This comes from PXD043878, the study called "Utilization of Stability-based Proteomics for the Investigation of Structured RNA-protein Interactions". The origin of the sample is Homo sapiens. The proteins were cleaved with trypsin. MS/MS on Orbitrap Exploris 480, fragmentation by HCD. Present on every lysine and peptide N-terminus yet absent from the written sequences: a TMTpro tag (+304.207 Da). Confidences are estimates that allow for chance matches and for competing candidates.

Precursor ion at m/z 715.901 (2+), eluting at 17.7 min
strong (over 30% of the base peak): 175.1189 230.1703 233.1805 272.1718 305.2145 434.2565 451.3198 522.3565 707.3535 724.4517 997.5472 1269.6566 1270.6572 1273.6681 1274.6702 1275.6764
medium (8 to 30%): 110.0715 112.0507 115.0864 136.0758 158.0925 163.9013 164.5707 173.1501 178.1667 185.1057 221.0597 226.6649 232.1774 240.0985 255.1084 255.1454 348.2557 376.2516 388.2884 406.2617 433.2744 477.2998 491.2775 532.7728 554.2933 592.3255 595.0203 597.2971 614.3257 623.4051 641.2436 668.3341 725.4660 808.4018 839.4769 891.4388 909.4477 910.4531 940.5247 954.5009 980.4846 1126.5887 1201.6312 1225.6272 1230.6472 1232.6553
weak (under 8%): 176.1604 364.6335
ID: EGTDTTAK
Assignment confidence: confident, 99%
Modified residues: only the fixed ones; Elemental formula: C48[13C]14H105N11[15N]4O22; Backbone bonds with an ion: 7 of 7; Protein's organism: Homo sapiens; Order not fixed by the main ion series: none
Fragment annotation: cleaved tag = 305.2145, a1 = 406.2617, b1 = 434.2565, y1 = 451.3198, b2 = 491.2775, y2 = 522.3565, b3 = 592.3255, y3 = 623.4051, b4 = 707.3535, y4 = 724.4517, b5 = 808.4018, y5 = 839.4769, b6-18 = 891.4388, b6 = 909.4477, b6 isotope = 910.4531, y6 = 940.5247, b7 = 980.4846, y7 = 997.5472